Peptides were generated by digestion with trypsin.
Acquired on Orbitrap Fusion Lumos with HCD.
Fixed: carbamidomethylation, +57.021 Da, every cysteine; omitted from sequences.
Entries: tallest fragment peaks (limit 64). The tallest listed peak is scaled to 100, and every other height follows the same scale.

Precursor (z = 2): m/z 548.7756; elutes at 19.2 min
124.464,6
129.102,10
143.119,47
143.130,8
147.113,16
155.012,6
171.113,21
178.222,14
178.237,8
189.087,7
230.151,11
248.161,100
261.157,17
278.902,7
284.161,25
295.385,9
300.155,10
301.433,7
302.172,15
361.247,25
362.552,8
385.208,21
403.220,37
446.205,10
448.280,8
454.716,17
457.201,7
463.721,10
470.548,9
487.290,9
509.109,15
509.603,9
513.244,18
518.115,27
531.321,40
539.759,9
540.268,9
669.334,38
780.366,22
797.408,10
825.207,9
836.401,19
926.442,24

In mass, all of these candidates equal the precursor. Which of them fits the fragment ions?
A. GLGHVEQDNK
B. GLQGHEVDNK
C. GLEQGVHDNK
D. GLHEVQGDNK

Choose C, GLEQGVHDNK.

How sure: confident, 99%
Peaks accounted for: [(129.102, "y1-H2O+"), (143.119, "a2+"), (147.113, "y1+"), (171.113, "b2+"), (261.157, "y2+"), (300.155, "b3+"), (454.716, "y8-H2O++"), (463.721, "y8++"), (513.244, "y4+"), (540.268, "precursor-NH3++"), (669.334, "y6+"), (780.366, "y7-NH3+"), (836.401, "b8+"), (926.442, "y8+")]